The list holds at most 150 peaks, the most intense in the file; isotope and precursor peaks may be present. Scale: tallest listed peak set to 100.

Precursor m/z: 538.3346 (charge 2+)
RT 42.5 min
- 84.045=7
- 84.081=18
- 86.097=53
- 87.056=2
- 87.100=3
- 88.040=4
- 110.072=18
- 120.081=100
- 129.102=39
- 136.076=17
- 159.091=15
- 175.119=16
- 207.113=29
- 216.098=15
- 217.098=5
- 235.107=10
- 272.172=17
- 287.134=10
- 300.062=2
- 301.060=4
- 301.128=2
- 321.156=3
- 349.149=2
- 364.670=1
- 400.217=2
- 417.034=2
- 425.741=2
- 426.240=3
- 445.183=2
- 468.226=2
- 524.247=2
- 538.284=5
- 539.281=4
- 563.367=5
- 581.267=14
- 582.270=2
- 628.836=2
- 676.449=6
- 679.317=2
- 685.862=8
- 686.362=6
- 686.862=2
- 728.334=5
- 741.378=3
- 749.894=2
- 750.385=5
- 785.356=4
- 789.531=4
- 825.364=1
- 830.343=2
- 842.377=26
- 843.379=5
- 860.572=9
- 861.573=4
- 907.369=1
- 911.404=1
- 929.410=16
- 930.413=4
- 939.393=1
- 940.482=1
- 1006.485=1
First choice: SQALLFIKR
Match confidence: 0.99
PTMs: none
Formula: C50H86N14O12
Calculated mass: 1074.6550 Da
Explained intensity: 45%
Bond coverage: 5 of 8
Marked peaks: 120.081 (imm F) | 86.097 (imm L/I) | 84.081 (imm K-NH3) | 175.119 (y(1)) | 216.098 (b(2)) | 287.134 (b(3)) | 860.572 (y(7)) | 84.045 (imm Q-NH3) | 676.449 (y(5)) | 563.367 (y(4)) | 789.531 (y(6)) | 861.573 (y(7) isotope) | 87.100 (imm L/I isotope) | 400.217 (b(4))

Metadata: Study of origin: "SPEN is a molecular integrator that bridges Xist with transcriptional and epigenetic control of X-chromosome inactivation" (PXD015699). The sample comes from Mus musculus. Recorded for this sample: material: nuclear extract; extract: GFP-trap immunoprecipitate. The proteins underwent trypsin digestion. Fragment spectra were generated by HCD and measured on Q Exactive HF-X.